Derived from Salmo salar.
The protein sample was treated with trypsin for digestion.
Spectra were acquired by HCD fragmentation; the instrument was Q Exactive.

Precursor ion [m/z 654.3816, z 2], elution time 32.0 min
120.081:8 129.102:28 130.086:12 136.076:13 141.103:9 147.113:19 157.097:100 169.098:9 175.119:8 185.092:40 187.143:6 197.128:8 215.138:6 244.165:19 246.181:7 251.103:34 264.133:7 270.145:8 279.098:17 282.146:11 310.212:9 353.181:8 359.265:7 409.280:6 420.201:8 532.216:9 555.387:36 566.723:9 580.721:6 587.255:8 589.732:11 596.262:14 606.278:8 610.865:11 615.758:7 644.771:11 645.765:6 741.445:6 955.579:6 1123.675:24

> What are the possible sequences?
SPPATIADPVLVK
Confidence: near certain
Close rivals: nothing close

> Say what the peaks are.
y1-18 129.102, y1-17 130.086, internal-PA-28 141.103, y1 147.113, a2 157.097, internal-PA 169.098, b2 185.092, internal-TI-28 187.143, internal-PV 197.128, internal-TI 215.138, y2 246.181, b3-18 264.133, internal-PAT 270.145, b3 282.146, internal-PVL 310.212, b4 353.181, y3 359.265, internal-PVLV 409.280, y5 555.387, y12^2 610.865, y7 741.445, y9 955.579, y11 1123.675

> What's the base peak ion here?
m/z 157.097 = a2; the first 2 residues (SP), charge 1+, minus CO.

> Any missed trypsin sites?
There are none.